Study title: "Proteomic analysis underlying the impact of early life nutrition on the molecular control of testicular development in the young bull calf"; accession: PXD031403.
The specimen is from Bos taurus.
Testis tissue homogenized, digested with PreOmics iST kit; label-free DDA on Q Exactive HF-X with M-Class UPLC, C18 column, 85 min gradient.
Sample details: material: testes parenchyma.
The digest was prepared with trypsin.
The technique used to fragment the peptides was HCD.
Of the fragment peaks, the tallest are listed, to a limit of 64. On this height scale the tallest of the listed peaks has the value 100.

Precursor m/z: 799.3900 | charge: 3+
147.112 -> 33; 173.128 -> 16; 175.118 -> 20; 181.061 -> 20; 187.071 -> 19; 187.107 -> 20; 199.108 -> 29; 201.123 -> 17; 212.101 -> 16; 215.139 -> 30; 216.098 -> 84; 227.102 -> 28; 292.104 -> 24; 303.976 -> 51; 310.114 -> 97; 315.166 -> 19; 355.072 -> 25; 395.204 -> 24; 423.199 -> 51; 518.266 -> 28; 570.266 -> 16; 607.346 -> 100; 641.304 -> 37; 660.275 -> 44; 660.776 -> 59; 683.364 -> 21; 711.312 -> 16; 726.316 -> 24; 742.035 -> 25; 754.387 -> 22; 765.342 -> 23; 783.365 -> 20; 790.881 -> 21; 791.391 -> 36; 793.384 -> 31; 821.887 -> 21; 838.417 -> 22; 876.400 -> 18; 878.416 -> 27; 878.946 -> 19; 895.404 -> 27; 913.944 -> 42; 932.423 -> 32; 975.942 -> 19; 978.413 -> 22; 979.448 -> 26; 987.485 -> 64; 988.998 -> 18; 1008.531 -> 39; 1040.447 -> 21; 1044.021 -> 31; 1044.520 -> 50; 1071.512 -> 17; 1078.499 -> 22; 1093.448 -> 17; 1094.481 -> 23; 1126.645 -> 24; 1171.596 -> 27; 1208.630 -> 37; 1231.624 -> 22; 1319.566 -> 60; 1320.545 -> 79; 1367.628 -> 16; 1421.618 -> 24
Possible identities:
- GDHLFALLSSETHHEDPVTYK (high, 90%)
Molecular formula: C107H158N28O35; Calculated monoisotopic mass: 2395.1444 Da; Error: +1.6 ppm; Matched intensity: 38%; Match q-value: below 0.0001; Organism: Bos taurus; Residues whose order the peaks leave open: G1-D2, S9-D16, P17-Y20
Marked peaks:
* 147.112 = y1
* 212.101 = b4++
* 292.104 = b3-H2O
* 310.114 = b3
* 395.204 = a4
* 423.199 = b4
* 570.266 = b5
* 607.346 = y5
* 641.304 = b6
* 742.035 = y19+++
* 754.387 = b7
* 765.342 = y13++
* 793.384 = precursor-H2O+++
* 821.887 = y14++
* 878.416 = y15++
* 895.404 = b16++
* 913.944 = y16++
* 987.485 = y17++
* 1044.021 = y18++
* 1044.520 = y18++ iso1